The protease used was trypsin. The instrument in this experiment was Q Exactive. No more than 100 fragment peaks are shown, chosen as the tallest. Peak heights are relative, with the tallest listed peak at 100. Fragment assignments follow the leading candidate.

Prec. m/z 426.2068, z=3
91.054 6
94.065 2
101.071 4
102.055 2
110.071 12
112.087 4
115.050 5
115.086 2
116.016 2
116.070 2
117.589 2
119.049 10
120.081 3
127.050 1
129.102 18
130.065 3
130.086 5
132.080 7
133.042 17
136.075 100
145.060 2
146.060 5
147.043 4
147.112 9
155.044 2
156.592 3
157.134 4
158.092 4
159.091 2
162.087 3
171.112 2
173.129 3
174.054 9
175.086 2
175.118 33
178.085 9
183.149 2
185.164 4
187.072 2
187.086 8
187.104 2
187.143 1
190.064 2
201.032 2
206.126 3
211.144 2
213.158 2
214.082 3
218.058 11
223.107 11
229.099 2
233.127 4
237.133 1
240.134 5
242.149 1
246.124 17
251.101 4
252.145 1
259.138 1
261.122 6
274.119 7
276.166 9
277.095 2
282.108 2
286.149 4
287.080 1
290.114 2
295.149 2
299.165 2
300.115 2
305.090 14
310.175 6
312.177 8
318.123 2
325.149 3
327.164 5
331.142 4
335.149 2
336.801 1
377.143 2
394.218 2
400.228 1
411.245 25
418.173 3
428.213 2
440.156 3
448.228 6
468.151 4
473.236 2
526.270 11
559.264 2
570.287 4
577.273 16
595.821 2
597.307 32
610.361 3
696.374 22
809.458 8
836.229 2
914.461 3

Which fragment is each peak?
y1 175.118; y2 312.177; y2++ 156.592; y3 411.245; y3++ 206.126; y4 526.270; y5 597.307; y6 696.374; y7 809.458; b2 251.101; b4 468.151; y1-NH3 158.092; y2-NH3 295.149; y3-NH3 394.218; b3-H2O 290.114; a2 223.107; a4 440.156; internal SG-H2O 127.050; internal SG 145.060; internal VA 171.112; internal LV-CO 185.164; internal AD 187.072; internal GC(cam)-CO 190.064; internal LV 213.158; internal GC(cam) 218.058; internal VH 237.133; internal C(cam)L-CO 246.124; internal C(cam)L 274.119; internal SGC(cam)-H2O 287.080; internal SGC(cam) 305.090; internal GC(cam)L 331.142; internal SGC(cam)L 418.173; immonium H 110.071; immonium R-NH3 112.087; immonium C(cam) 133.042; immonium Y 136.075

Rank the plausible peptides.
YSGC(cam)LVADVHR
Assignment confidence: firm, 99%
Also possible: -

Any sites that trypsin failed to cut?
It has none.

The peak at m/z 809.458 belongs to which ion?
The peak at m/z 809.458 comes from y7, that is, the last 7 residues (LVADVHR), charge 1+.

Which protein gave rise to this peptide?
Fructose-1,6-bisphosphatase class 1 (fbp, A0A0K2GFZ5), residues 234 to 244.